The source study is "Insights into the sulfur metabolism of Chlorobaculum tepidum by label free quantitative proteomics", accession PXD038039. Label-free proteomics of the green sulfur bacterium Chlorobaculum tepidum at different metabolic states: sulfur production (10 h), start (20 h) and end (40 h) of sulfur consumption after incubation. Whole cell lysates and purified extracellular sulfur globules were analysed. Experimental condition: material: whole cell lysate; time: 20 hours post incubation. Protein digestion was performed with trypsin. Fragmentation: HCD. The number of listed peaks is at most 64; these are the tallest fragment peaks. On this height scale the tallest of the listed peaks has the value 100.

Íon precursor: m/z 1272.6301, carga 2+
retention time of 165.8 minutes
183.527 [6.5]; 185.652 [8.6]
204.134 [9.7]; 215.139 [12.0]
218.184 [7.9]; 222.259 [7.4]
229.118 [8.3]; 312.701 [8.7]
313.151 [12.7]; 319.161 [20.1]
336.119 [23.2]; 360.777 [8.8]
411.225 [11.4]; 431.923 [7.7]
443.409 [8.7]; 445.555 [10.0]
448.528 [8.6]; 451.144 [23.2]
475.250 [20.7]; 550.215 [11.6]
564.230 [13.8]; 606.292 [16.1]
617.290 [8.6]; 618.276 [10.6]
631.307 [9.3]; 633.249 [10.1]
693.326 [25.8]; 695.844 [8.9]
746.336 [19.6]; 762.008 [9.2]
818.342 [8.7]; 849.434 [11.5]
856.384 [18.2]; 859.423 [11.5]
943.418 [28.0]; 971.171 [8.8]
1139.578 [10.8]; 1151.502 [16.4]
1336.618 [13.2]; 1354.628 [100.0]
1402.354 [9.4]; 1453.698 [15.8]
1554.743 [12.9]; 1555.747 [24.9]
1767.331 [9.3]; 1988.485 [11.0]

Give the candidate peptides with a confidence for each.
LDGYDVTLLTVPNTVSYSMGVDGK
How sure: near certain, 99%

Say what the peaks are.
{"204.134": "y2", "319.161": "y3", "475.250": "y5", "606.292": "y6", "693.326": "y7", "856.384": "y8", "943.418": "y9", "1354.628": "y13", "1453.698": "y14", "1554.743": "y15", "229.118": "b2", "564.230": "b5", "1336.618": "y13-H2O", "746.336": "b7-H2O", "859.423": "b8-H2O", "215.139": "int(TL)", "313.151": "int(PNT)", "336.119": "int(DGY)", "451.144": "int(DGYD)"}